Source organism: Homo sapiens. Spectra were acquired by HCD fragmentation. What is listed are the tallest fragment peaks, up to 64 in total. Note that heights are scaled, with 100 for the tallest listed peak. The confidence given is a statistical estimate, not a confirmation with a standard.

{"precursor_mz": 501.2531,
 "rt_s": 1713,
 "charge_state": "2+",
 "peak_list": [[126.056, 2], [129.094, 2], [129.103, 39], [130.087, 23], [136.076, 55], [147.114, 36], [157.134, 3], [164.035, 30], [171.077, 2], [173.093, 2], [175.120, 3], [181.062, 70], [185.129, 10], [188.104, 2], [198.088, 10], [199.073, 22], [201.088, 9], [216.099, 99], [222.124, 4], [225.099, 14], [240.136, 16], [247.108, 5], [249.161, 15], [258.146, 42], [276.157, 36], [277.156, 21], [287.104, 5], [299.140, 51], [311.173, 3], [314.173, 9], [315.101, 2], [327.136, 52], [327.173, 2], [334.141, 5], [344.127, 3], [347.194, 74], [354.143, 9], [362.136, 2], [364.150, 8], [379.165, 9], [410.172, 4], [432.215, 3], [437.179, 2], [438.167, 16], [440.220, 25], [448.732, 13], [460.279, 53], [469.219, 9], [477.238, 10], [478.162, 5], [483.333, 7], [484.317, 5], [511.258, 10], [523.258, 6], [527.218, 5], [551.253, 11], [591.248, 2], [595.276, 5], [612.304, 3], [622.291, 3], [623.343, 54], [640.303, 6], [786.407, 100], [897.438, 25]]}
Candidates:
  SQYYLAEK	99%
Mods: none; Formula: C46H68N10O15; Matched intensity: 76%; Protein match: Tyrosine-protein kinase BTK (BTK, Q06187); Residues: 342-349; Protein's organism: Homo sapiens; Precursor neutral mass: 1000.492 Da; Stretches of unproven order: S1-Q2
Identified fragments: 147.114 (y1), 276.157 (y2), 347.194 (y3), 460.279 (y4), 623.343 (y5), 786.407 (y6), 216.099 (b2), 379.165 (b3), 129.103 (y1-H2O), 130.087 (y1-NH3), 258.146 (y2-H2O), 897.438 (y7-NH3), 448.732 (y7-H2O^2+), 198.088 (b2-H2O), 199.073 (b2-NH3), 362.136 (b3-NH3), 188.104 (a2), 157.134 (int LA-CO), 173.093 (int AE-CO), 185.129 (int LA), 201.088 (int AE), 249.161 (int YL-CO), 277.156 (int YL), 299.140 (int YY-CO), 314.173 (int LAE), 327.136 (int YY), 440.220 (int YYL), 477.238 (int YLAE), 511.258 (int YYLA), 136.076 (immonium Y)